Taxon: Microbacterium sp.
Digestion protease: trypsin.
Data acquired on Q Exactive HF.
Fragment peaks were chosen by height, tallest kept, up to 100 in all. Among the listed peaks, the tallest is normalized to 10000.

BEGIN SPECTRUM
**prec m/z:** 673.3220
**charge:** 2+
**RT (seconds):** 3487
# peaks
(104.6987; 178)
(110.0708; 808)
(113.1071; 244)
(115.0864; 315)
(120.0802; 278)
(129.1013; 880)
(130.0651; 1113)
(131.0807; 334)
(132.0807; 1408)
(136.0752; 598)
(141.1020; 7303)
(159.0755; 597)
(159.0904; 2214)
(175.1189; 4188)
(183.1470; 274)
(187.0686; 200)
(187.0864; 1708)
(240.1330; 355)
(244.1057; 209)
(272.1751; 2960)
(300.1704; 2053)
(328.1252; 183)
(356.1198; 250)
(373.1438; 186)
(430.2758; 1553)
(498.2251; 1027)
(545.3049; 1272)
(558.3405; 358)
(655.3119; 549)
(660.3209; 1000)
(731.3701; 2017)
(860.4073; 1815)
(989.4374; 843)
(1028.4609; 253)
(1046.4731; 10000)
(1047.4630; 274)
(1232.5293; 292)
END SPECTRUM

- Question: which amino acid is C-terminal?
  It is arginine (R).

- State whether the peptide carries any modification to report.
  No modification to report.

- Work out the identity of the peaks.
  159.0904 immonium W, 175.1189 y1, 244.1057 internal-WG, 272.1751 a2, 300.1704 b2, 430.2758 y4, 545.3049 y5, 660.3209 y6, 731.3701 y7, 860.4073 y8, 989.4374 y9, 1028.4609 y10-H2O, 1046.4731 y10

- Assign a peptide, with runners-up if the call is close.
  1. LWGEEADDALAR (0.99)

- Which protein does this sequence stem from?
  Methyltransferase (PWF71_17535, A0AAJ6AND3, Microbacterium maritypicum), residues 37 to 48 (not unique: other genes encoding it, 3).